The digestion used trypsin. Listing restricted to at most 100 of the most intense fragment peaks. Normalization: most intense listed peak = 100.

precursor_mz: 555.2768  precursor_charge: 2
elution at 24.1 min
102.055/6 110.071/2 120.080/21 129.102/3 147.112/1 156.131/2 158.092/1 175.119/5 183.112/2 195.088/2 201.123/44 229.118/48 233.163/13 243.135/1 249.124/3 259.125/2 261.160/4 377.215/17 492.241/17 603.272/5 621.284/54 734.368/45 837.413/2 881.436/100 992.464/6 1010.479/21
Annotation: 175.119: y1 +R, 377.215: y3 +TT, 492.241: y4 +D, 621.284: y5 +E, 734.368: y6 +L, 881.436: y7 +F, 1010.479: y8 +E, 229.118: b2 +VE, 158.092: y1-NH3, 603.272: y5-H2O, 992.464: y8-H2O, 201.123: a2, 233.163: internal-FL-CO, 243.135: internal-LE, 261.160: internal-FL, 102.055: imm. E, 120.080: imm. F
What it could be: {"VEFLEDTTR": "firm"}
Chemical formula: C48H76N12O18; Monoisotopic mass: 1108.5401 Da; Error: -0.9 ppm; Share of listed intensity explained: 95%; Bonds covered: 7 of 8; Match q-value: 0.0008